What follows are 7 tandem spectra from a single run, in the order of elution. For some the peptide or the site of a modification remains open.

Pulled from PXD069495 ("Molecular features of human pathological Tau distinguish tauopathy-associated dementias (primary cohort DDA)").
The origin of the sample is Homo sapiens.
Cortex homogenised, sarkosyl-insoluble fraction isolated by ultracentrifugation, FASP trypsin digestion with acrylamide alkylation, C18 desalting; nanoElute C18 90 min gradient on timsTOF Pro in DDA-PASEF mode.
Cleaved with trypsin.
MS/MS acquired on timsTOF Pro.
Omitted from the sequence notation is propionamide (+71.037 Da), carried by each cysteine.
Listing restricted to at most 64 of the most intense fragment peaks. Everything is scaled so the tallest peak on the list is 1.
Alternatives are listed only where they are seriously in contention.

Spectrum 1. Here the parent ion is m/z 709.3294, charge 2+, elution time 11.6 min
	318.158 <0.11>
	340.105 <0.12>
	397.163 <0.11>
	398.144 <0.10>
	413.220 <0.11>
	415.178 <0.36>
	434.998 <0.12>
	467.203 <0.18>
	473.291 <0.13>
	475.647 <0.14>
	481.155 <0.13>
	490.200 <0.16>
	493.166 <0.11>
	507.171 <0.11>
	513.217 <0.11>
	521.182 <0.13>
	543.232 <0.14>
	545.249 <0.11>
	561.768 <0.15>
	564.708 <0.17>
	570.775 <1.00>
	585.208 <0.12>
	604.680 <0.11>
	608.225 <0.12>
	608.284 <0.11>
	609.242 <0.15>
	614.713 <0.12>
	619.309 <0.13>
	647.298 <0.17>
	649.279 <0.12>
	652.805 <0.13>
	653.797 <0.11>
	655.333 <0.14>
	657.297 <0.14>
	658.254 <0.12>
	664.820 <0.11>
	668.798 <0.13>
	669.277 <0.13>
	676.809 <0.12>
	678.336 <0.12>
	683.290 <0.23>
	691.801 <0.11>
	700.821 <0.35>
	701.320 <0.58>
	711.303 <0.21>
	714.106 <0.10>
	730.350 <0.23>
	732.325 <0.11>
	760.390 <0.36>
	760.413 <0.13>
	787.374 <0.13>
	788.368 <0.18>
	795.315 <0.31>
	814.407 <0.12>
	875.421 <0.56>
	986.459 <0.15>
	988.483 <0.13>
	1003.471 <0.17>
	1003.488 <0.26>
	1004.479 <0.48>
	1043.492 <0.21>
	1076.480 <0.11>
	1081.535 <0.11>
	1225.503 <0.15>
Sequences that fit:
- NYHQDSEAAINR: highly likely
Mass error: +4.3 ppm
Specificity: one end was not made by the enzyme
Peak labels:
	318.158 <0.11> [?]
	340.105 <0.12> [?]
	397.163 <0.11> [b3-H2O]
	398.144 <0.10> [b3-NH3]
	413.220 <0.11> [?]
	415.178 <0.36> [b3]
	434.998 <0.12> [?]
	467.203 <0.18> [?]
	473.291 <0.13> [y4]
	475.647 <0.14> [?]
	481.155 <0.13> [?]
	490.200 <0.16> [?]
	493.166 <0.11> [?]
	507.171 <0.11> [?]
	513.217 <0.11> [?]
	521.182 <0.13> [?]
	543.232 <0.14> [b4]
	545.249 <0.11> [?]
	561.768 <0.15> [y10-H2O++]
	564.708 <0.17> [?]
	570.775 <1.00> [y10++]
	585.208 <0.12> [?]
	604.680 <0.11> [?]
	608.225 <0.12> [?]
	608.284 <0.11> [?]
	609.242 <0.15> [?]
	614.713 <0.12> [?]
	619.309 <0.13> [?]
	647.298 <0.17> [?]
	649.279 <0.12> [?]
	652.805 <0.13> [?]
	653.797 <0.11> [?]
	655.333 <0.14> [?]
	657.297 <0.14> [?]
	658.254 <0.12> [b5]
	664.820 <0.11> [?]
	668.798 <0.13> [?]
	669.277 <0.13> [?]
	676.809 <0.12> [?]
	678.336 <0.12> [?]
	683.290 <0.23> [?]
	691.801 <0.11> [?]
	700.821 <0.35> [p-NH3++]
	701.320 <0.58> [p-NH3++ isotope]
	711.303 <0.21> [?]
	714.106 <0.10> [?]
	730.350 <0.23> [?]
	732.325 <0.11> [?]
	760.390 <0.36> [y7]
	760.413 <0.13> [?]
	787.374 <0.13> [?]
	788.368 <0.18> [?]
	795.315 <0.31> [?]
	814.407 <0.12> [?]
	875.421 <0.56> [y8]
	986.459 <0.15> [y9-NH3]
	988.483 <0.13> [?]
	1003.471 <0.17> [?]
	1003.488 <0.26> [y9]
	1004.479 <0.48> [?]
	1043.492 <0.21> [?]
	1076.480 <0.11> [?]
	1081.535 <0.11> [?]
	1225.503 <0.15> [b11-H2O]

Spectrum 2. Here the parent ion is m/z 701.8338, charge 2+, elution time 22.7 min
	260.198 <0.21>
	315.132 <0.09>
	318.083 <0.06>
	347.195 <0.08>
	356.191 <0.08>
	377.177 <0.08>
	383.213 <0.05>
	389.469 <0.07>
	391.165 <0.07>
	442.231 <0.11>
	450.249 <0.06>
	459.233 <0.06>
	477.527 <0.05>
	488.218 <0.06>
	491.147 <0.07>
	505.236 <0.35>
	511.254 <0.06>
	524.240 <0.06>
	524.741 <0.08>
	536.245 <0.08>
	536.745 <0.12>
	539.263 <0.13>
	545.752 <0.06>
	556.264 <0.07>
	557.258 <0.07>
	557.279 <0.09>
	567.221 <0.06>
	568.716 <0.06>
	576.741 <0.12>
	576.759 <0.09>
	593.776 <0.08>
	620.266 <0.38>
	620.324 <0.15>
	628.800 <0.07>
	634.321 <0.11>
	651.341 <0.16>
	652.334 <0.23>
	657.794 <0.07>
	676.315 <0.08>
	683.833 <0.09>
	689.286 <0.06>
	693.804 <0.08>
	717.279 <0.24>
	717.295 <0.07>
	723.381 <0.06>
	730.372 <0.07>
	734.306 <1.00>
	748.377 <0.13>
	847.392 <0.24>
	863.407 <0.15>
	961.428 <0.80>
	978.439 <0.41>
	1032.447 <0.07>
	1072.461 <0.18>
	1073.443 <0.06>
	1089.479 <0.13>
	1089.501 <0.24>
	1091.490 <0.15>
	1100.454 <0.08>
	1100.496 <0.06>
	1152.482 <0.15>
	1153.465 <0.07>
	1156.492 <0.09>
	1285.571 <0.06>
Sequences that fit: unknown

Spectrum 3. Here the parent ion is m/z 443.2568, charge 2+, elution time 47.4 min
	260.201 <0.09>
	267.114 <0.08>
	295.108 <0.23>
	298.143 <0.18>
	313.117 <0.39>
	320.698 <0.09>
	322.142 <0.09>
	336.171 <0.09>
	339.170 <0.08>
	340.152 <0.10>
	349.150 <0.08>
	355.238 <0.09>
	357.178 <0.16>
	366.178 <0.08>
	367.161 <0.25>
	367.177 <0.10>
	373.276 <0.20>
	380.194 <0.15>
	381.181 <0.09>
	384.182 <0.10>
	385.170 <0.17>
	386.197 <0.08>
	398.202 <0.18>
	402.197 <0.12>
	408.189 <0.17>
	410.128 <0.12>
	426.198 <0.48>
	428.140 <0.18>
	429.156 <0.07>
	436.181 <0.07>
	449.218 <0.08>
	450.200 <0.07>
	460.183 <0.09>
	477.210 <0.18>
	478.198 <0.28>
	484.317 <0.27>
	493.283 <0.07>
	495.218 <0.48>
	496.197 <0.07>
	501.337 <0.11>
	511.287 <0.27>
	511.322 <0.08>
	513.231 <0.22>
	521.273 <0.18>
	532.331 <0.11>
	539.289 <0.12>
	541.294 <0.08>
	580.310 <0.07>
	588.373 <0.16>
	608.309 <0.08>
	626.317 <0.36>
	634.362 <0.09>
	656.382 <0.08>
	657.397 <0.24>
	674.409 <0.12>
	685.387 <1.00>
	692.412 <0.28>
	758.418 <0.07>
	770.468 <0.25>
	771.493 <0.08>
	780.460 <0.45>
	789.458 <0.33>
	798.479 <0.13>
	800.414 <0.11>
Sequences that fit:
- DLS[Dehydrated]SQLLK: more likely than not
- D[Dehydrated]LSSQLLK: less likely
The site of the modification is ambiguous.
Peak labels under the best match:
	260.201 <0.09> [y2]
	267.114 <0.08> [?]
	295.108 <0.23> [?]
	298.143 <0.18> [b3]
	313.117 <0.39> [?]
	320.698 <0.09> [?]
	322.142 <0.09> [?]
	336.171 <0.09> [?]
	339.170 <0.08> [?]
	340.152 <0.10> [?]
	349.150 <0.08> [?]
	355.238 <0.09> [int. QLL]
	357.178 <0.16> [a4]
	366.178 <0.08> [?]
	367.161 <0.25> [b4-H2O]
	367.177 <0.10> [?]
	373.276 <0.20> [y3]
	380.194 <0.15> [?]
	381.181 <0.09> [?]
	384.182 <0.10> [?]
	385.170 <0.17> [b4]
	386.197 <0.08> [?]
	398.202 <0.18> [int. LS[Dehydrated]SQ]
	402.197 <0.12> [?]
	408.189 <0.17> [?]
	410.128 <0.12> [?]
	426.198 <0.48> [?]
	428.140 <0.18> [?]
	429.156 <0.07> [?]
	436.181 <0.07> [?]
	449.218 <0.08> [?]
	450.200 <0.07> [?]
	460.183 <0.09> [?]
	477.210 <0.18> [?]
	478.198 <0.28> [?]
	484.317 <0.27> [y4-NH3]
	493.283 <0.07> [?]
	495.218 <0.48> [b5-H2O]
	496.197 <0.07> [b5-NH3]
	501.337 <0.11> [y4]
	511.287 <0.27> [?]
	511.322 <0.08> [?]
	513.231 <0.22> [b5]
	521.273 <0.18> [?]
	532.331 <0.11> [?]
	539.289 <0.12> [?]
	541.294 <0.08> [?]
	580.310 <0.07> [?]
	588.373 <0.16> [y5]
	608.309 <0.08> [b6-H2O]
	626.317 <0.36> [b6]
	634.362 <0.09> [?]
	656.382 <0.08> [?]
	657.397 <0.24> [y6]
	674.409 <0.12> [?]
	685.387 <1.00> [?]
	692.412 <0.28> [?]
	758.418 <0.07> [?]
	770.468 <0.25> [y7]
	771.493 <0.08> [?]
	780.460 <0.45> [?]
	789.458 <0.33> [?]
	798.479 <0.13> [?]
	800.414 <0.11> [?]

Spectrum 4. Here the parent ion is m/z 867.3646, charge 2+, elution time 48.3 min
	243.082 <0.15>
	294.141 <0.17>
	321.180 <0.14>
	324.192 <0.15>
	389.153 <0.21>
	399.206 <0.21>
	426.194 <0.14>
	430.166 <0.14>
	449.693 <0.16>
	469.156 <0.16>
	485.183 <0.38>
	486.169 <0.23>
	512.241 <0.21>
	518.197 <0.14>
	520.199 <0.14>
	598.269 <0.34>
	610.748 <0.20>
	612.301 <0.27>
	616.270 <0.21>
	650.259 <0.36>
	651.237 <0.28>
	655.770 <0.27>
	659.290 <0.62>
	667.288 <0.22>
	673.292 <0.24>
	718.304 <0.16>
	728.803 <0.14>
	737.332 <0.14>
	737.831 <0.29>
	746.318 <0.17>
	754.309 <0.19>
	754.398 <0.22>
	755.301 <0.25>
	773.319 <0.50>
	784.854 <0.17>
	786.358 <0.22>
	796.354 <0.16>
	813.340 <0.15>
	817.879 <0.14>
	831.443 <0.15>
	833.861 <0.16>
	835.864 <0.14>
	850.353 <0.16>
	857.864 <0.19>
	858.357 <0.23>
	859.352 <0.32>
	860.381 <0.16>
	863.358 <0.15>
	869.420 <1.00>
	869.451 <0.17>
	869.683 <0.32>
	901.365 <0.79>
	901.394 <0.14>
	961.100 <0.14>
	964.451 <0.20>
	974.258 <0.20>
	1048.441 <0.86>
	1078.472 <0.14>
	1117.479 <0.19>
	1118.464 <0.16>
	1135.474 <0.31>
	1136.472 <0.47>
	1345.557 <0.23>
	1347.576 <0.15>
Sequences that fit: no reliable match

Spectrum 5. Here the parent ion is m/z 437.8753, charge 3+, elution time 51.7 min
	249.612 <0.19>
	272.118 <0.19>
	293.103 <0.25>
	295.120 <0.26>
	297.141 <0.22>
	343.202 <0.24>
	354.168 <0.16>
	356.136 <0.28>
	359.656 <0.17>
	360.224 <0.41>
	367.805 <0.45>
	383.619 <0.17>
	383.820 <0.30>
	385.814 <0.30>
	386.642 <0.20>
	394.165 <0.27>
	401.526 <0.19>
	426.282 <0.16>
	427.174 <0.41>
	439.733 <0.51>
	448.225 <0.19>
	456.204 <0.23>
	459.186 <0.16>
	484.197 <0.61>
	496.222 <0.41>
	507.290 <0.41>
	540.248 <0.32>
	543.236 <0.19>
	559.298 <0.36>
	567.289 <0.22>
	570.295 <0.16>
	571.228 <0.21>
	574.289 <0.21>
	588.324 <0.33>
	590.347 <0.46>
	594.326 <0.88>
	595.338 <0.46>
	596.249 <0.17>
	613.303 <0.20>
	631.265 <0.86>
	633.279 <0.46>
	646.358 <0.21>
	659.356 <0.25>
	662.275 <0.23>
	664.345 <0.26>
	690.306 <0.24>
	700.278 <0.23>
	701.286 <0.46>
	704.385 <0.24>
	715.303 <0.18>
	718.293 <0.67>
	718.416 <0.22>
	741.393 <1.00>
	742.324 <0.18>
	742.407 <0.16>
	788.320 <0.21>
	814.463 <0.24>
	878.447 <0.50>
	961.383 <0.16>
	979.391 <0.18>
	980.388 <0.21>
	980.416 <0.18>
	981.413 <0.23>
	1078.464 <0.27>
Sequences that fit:
- SGAW[Dioxidation]HFSFNVK: highly likely
Mass error: -0.2 ppm
Peak labels:
	249.612 <0.19> [?]
	272.118 <0.19> [?]
	293.103 <0.25> [?]
	295.120 <0.26> [?]
	297.141 <0.22> [?]
	343.202 <0.24> [y3-NH3]
	354.168 <0.16> [?]
	356.136 <0.28> [?]
	359.656 <0.17> [b6++]
	360.224 <0.41> [y3]
	367.805 <0.45> [?]
	383.619 <0.17> [?]
	383.820 <0.30> [?]
	385.814 <0.30> [?]
	386.642 <0.20> [?]
	394.165 <0.27> [b7-H2O++]
	401.526 <0.19> [?]
	426.282 <0.16> [?]
	427.174 <0.41> [int. AW[Dioxidation]H]
	439.733 <0.51> [y7++]
	448.225 <0.19> [?]
	456.204 <0.23> [?]
	459.186 <0.16> [?]
	484.197 <0.61> [int. GAW[Dioxidation]H]
	496.222 <0.41> [int. FSFN]
	507.290 <0.41> [y4]
	540.248 <0.32> [y8-NH3++]
	543.236 <0.19> [?]
	559.298 <0.36> [?]
	567.289 <0.22> [?]
	570.295 <0.16> [?]
	571.228 <0.21> [b5]
	574.289 <0.21> [?]
	588.324 <0.33> [?]
	590.347 <0.46> [?]
	594.326 <0.88> [y5]
	595.338 <0.46> [?]
	596.249 <0.17> [?]
	613.303 <0.20> [?]
	631.265 <0.86> [?]
	633.279 <0.46> [?]
	646.358 <0.21> [?]
	659.356 <0.25> [?]
	662.275 <0.23> [?]
	664.345 <0.26> [?]
	690.306 <0.24> [?]
	700.278 <0.23> [b6-H2O]
	701.286 <0.46> [?]
	704.385 <0.24> [?]
	715.303 <0.18> [?]
	718.293 <0.67> [b6]
	718.416 <0.22> [?]
	741.393 <1.00> [y6]
	742.324 <0.18> [?]
	742.407 <0.16> [?]
	788.320 <0.21> [?]
	814.463 <0.24> [?]
	878.447 <0.50> [y7]
	961.383 <0.16> [?]
	979.391 <0.18> [?]
	980.388 <0.21> [?]
	980.416 <0.18> [?]
	981.413 <0.23> [?]
	1078.464 <0.27> [?]

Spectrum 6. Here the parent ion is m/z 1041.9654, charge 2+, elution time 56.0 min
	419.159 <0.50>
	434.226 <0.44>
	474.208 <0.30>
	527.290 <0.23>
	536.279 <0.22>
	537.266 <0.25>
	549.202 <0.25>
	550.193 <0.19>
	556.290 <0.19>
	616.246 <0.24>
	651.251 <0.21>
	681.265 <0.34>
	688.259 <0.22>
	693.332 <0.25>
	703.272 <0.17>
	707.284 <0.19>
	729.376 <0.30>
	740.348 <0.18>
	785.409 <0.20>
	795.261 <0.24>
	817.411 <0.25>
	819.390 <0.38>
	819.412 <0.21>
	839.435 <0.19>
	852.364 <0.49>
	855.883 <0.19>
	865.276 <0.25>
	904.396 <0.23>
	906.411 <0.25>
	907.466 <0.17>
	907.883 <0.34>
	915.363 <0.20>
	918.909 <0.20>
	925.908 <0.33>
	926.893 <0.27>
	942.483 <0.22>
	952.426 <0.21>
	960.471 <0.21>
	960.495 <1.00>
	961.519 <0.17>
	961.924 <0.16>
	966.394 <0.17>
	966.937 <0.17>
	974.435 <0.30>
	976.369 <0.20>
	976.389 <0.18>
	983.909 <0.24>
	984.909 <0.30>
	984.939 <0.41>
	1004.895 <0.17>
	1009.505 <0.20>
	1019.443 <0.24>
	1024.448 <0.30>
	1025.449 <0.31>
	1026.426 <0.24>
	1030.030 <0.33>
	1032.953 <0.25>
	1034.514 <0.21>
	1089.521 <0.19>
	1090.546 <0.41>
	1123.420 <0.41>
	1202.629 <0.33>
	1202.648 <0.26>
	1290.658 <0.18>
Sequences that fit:
- DGVM[Oxidation]EMN[Deamidated]SIEPAKETTTNV: about even
- DGVMEM[Oxidation]N[Deamidated]SIEPAKETTTNV: less likely
The site of the modification is ambiguous.
Peak labels under the best match:
	419.159 <0.50> [b4]
	434.226 <0.44> [y4]
	474.208 <0.30> [?]
	527.290 <0.23> [?]
	536.279 <0.22> [y10-H2O++]
	537.266 <0.25> [?]
	549.202 <0.25> [?]
	550.193 <0.19> [?]
	556.290 <0.19> [?]
	616.246 <0.24> [?]
	651.251 <0.21> [?]
	681.265 <0.34> [?]
	688.259 <0.22> [?]
	693.332 <0.25> [?]
	703.272 <0.17> [?]
	707.284 <0.19> [?]
	729.376 <0.30> [?]
	740.348 <0.18> [?]
	785.409 <0.20> [?]
	795.261 <0.24> [?]
	817.411 <0.25> [?]
	819.390 <0.38> [?]
	819.412 <0.21> [?]
	839.435 <0.19> [?]
	852.364 <0.49> [?]
	855.883 <0.19> [?]
	865.276 <0.25> [?]
	904.396 <0.23> [?]
	906.411 <0.25> [y16++]
	907.466 <0.17> [?]
	907.883 <0.34> [?]
	915.363 <0.20> [?]
	918.909 <0.20> [?]
	925.908 <0.33> [?]
	926.893 <0.27> [?]
	942.483 <0.22> [y9-H2O]
	952.426 <0.21> [?]
	960.471 <0.21> [?]
	960.495 <1.00> [y9]
	961.519 <0.17> [?]
	961.924 <0.16> [?]
	966.394 <0.17> [?]
	966.937 <0.17> [?]
	974.435 <0.30> [b18-H2O++]
	976.369 <0.20> [b9-H2O]
	976.389 <0.18> [?]
	983.909 <0.24> [?]
	984.909 <0.30> [?]
	984.939 <0.41> [?]
	1004.895 <0.17> [?]
	1009.505 <0.20> [?]
	1019.443 <0.24> [?]
	1024.448 <0.30> [?]
	1025.449 <0.31> [?]
	1026.426 <0.24> [?]
	1030.030 <0.33> [?]
	1032.953 <0.25> [p-H2O++]
	1034.514 <0.21> [?]
	1089.521 <0.19> [y10]
	1090.546 <0.41> [?]
	1123.420 <0.41> [b10]
	1202.629 <0.33> [y11]
	1202.648 <0.26> [?]
	1290.658 <0.18> [?]

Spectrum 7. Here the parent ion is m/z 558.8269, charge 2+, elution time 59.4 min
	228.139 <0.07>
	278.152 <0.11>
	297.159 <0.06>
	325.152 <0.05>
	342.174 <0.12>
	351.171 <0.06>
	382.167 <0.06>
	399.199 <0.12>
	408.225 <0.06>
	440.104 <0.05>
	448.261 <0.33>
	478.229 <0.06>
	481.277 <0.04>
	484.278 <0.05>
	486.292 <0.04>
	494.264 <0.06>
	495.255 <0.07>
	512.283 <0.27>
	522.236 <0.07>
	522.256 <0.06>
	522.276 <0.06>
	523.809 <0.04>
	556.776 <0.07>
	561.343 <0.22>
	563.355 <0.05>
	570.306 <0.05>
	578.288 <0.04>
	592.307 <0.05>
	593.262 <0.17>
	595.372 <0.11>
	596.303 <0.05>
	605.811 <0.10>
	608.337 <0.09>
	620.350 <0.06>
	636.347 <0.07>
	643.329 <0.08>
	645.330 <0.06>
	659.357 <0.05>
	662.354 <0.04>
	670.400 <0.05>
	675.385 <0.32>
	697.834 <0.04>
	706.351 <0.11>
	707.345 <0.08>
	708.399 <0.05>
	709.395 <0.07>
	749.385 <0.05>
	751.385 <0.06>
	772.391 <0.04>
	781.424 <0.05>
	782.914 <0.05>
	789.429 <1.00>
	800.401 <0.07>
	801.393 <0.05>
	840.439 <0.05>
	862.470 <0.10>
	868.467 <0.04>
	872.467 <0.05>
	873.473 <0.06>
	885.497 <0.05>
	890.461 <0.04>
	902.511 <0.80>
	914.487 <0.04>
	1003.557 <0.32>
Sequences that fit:
- LTINNIGIMK: almost certain
Mass error: +1.8 ppm
Specificity: one end was not made by the enzyme
Peak labels:
	228.139 <0.07> [?]
	278.152 <0.11> [y2]
	297.159 <0.06> [?]
	325.152 <0.05> [?]
	342.174 <0.12> [int. INN]
	351.171 <0.06> [?]
	382.167 <0.06> [?]
	399.199 <0.12> [int. NNIG]
	408.225 <0.06> [?]
	440.104 <0.05> [?]
	448.261 <0.33> [y4]
	478.229 <0.06> [?]
	481.277 <0.04> [?]
	484.278 <0.05> [?]
	486.292 <0.04> [?]
	494.264 <0.06> [?]
	495.255 <0.07> [?]
	512.283 <0.27> [?]
	522.236 <0.07> [?]
	522.256 <0.06> [?]
	522.276 <0.06> [?]
	523.809 <0.04> [?]
	556.776 <0.07> [?]
	561.343 <0.22> [y5]
	563.355 <0.05> [?]
	570.306 <0.05> [?]
	578.288 <0.04> [?]
	592.307 <0.05> [?]
	593.262 <0.17> [?]
	595.372 <0.11> [?]
	596.303 <0.05> [?]
	605.811 <0.10> [?]
	608.337 <0.09> [?]
	620.350 <0.06> [?]
	636.347 <0.07> [?]
	643.329 <0.08> [?]
	645.330 <0.06> [?]
	659.357 <0.05> [?]
	662.354 <0.04> [?]
	670.400 <0.05> [?]
	675.385 <0.32> [y6]
	697.834 <0.04> [?]
	706.351 <0.11> [?]
	707.345 <0.08> [?]
	708.399 <0.05> [b7-H2O]
	709.395 <0.07> [?]
	749.385 <0.05> [?]
	751.385 <0.06> [?]
	772.391 <0.04> [?]
	781.424 <0.05> [?]
	782.914 <0.05> [?]
	789.429 <1.00> [y7]
	800.401 <0.07> [?]
	801.393 <0.05> [?]
	840.439 <0.05> [?]
	862.470 <0.10> [?]
	868.467 <0.04> [?]
	872.467 <0.05> [?]
	873.473 <0.06> [?]
	885.497 <0.05> [?]
	890.461 <0.04> [?]
	902.511 <0.80> [y8]
	914.487 <0.04> [?]
	1003.557 <0.32> [y9]